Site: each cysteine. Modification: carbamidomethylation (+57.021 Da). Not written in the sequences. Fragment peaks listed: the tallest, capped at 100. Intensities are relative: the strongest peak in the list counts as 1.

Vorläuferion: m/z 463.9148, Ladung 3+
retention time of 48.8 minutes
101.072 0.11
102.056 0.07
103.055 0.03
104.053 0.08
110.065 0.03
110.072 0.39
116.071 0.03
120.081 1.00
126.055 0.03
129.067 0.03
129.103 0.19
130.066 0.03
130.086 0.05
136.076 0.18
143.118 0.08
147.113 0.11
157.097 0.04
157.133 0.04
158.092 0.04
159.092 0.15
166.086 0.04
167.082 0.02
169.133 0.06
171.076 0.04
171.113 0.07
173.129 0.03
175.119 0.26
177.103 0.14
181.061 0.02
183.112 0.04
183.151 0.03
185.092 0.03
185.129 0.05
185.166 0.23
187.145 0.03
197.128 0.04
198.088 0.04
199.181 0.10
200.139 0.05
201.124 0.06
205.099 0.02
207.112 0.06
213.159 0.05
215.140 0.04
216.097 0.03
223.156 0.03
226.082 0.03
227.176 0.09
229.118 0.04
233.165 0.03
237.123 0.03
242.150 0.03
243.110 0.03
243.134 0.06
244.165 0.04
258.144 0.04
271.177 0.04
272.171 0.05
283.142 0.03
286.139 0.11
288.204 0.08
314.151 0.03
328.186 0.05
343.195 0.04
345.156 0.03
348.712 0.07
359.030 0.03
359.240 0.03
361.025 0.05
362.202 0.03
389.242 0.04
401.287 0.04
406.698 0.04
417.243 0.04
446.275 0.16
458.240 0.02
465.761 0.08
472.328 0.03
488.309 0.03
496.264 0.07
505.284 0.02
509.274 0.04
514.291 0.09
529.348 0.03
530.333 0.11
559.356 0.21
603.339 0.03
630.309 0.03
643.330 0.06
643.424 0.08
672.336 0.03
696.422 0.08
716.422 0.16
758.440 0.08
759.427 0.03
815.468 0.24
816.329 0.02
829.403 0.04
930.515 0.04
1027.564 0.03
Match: QSFPSFHLSAIR
Estimated probability: 99%
Lower-ranked matches: none in contention
Modified residues: none
Intensity explained: 39%
Cleavages seen: 9 of 11
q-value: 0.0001
Precursor neutral mass: 1388.723 Da
Ions assigned: 101.072 a1, 110.072 immonium H, 120.081 immonium F, 158.092 y1-17, 175.119 y1, 198.088 b2-18, 216.097 b2, 271.177 y2-17, 288.204 y2, 343.195 y9^3+, 345.156 b3-18, 348.712 y6^2+, 359.240 y3, 446.275 y4, 458.240 p-17^3+, 465.761 y8^2+, 505.284 y9-18^2+, 514.291 y9^2+, 559.356 y5, 696.422 y6, 930.515 y8, 1027.564 y9

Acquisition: The proteins were cleaved with trypsin. Fragmentation technique: HCD.